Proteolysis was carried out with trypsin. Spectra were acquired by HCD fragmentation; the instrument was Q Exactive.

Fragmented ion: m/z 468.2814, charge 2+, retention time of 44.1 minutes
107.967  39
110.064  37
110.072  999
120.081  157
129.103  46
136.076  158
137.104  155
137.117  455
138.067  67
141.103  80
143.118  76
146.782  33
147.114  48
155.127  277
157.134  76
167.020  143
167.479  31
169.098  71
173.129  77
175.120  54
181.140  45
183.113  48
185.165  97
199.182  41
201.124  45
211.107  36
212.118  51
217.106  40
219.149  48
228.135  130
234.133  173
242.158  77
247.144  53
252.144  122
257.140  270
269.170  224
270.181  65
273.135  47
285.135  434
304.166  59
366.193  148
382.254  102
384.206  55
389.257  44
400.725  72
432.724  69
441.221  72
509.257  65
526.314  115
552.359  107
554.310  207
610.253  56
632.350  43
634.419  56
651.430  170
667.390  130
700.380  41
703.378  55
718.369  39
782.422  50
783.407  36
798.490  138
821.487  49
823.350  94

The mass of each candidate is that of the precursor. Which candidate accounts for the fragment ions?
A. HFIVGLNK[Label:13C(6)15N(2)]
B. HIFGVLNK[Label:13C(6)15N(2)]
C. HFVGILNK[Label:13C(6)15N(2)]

Answer: C
Matching b and y ions: 8 for A, 6 for B and 11 for C.

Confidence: 99%
Ions assigned: 110.07 imm H | 137.12 y(1)-H2O | 285.14 b(2) | 155.13 y(1) | 257.14 a(2) | 269.17 y(2) | 554.31 b(5) | 651.43 y(6) | 120.08 imm F | 366.19 b(3)-H2O | 798.49 y(7) | 667.39 b(6) | 228.14 internal LN | 252.14 y(2)-NH3 | 526.31 a(5) | 552.36 y(5) | 382.25 y(3) | 441.22 b(4) | 270.18 internal VGI | 304.17 internal FVG | 384.21 b(3) | 247.14 internal FV | 219.15 internal FV-CO